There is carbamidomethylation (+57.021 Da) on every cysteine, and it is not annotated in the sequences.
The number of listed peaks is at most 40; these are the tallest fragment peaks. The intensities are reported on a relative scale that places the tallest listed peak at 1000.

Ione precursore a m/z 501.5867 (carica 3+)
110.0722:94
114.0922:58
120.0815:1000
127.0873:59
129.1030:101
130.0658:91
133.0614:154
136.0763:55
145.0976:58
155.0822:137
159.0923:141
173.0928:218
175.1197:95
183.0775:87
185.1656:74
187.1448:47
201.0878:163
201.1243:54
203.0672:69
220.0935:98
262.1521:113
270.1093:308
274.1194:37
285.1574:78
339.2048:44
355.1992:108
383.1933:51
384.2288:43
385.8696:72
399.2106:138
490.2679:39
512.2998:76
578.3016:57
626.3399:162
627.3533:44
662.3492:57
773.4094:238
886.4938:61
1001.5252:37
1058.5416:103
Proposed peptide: EAFPGDIFNLHSR (confidence 70%); EAFPGDIFNIHSR (confidence 30%)
Observed mass: 1501.738 Da
Annotation for the first candidate:
- imm(H), 110.0722
- imm(F), 120.0815
- internal PG-CO, 127.0873
- internal PG, 155.0822
- a2, 173.0928
- y1, 175.1197
- b2-H2O, 183.0775
- b2, 201.0878
- y2, 262.1521
- internal PGD, 270.1093
- internal PGDI, 383.1933
- y10^3, 385.8696
- y3, 399.2106
- y4, 512.2998
- y10^2, 578.3016
- y5, 626.3399
- y6, 773.4094
- y7, 886.4938
- y8, 1001.5252
- y9, 1058.5416

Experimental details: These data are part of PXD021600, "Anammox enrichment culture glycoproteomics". The study's record names Candidatus Kuenenia stuttgartensis and Candidatus Brocadia sapporoensis. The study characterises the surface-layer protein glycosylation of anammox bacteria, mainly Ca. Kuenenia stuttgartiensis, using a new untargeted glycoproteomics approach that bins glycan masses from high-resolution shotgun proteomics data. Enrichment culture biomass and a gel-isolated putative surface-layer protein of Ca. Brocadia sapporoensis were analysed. Experimental condition: material: enrichment culture biomass. The peptides come from proteins digested with trypsin. Acquired on Q Exactive with HCD.